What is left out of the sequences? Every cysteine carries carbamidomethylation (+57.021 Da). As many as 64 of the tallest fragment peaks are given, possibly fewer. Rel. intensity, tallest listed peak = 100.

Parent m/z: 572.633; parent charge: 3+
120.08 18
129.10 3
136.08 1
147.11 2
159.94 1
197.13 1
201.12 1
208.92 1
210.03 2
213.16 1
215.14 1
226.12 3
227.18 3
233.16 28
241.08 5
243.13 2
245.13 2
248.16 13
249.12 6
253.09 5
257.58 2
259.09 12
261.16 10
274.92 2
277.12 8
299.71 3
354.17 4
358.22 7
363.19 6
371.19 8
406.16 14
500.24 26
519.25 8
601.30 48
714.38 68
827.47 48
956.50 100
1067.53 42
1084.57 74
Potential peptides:
#1 LFEELQELLTHDTK (0.99)
PTMs: none
Chemical formula: C77H122N18O26
Monoisotopic mass: 1714.8778 Da
Matched intensity: 95%
From protein: Heme oxygenase 1 (HMOX1, P09601)
Species: Homo sapiens
Precursor neutral mass: 1714.877 Da
Residues whose order the peaks leave open: L1-F2
Peak assignments:
- 956.50: y8+
- 1084.57: y9+
- 714.38: y6+
- 601.30: y5+
- 827.47: y7+
- 1067.53: y9-NH3+
- 233.16: a2+
- 500.24: y4+
- 120.08: immonium F
- 406.16: internal FEE
- 248.16: y2+
- 259.09: internal EE
- 261.16: b2+
- 519.25: b4+
- 371.19: internal ELQ
- 277.12: internal FE
- 249.12: internal FE-CO
- 363.19: y3+
- 241.08: internal EE-H2O
- 253.09: internal HD
- 129.10: y1-H2O+
- 227.18: internal LL
- 243.13: internal EL
- 147.11: y1+
- 197.13: internal LT-H2O
- 215.14: internal LT

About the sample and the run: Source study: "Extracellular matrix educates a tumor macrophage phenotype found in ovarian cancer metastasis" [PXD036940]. The sample was sourced from Homo sapiens. Conditions of this sample: clinical group: ovarian cancer metastasis; extract: ECM enrichment, urea solubilization, trypsin digest. Proteolytic enzyme: trypsin. The data come from Q Exactive.